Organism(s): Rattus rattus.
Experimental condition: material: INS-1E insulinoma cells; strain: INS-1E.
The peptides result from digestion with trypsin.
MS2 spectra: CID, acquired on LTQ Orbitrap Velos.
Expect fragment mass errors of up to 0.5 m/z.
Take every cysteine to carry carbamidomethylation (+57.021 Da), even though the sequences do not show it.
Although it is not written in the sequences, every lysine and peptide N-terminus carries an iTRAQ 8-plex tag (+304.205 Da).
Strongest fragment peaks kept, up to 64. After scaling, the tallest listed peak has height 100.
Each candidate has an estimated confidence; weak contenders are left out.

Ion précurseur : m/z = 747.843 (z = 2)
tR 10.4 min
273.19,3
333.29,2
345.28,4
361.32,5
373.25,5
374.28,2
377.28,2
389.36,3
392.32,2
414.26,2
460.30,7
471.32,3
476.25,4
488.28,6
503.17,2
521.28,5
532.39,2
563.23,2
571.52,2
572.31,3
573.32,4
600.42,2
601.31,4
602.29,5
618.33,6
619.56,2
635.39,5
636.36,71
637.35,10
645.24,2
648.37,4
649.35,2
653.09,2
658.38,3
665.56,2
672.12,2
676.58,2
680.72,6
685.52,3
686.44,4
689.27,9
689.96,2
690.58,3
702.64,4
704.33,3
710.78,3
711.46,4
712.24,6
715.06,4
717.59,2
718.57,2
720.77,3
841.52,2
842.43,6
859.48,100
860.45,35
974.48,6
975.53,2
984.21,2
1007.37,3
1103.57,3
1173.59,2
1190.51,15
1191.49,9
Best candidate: SEDPNCPSER
Chance of being right: 0.99
Modifications: only the fixed ones; Theoretical neutral mass: 1493.6723 Da; Bond coverage: 5 of 9; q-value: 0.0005; Order taken from the database: P4-N5, P7-R10
Peaks accounted for:
ion	m/z
y7	859.48
b3	636.36
y7 M+1	860.45
b3 M+1	637.35
y8	974.48
y7-NH3	842.43
y4	488.28
b3-H2O	618.33
b2	521.28
y3-H2O	373.25
y5	648.37
y4-NH3	471.32
y9	1103.57
b1	392.32
y8 M+1	975.53
b8-H2O	1173.59
y5 M+1	649.35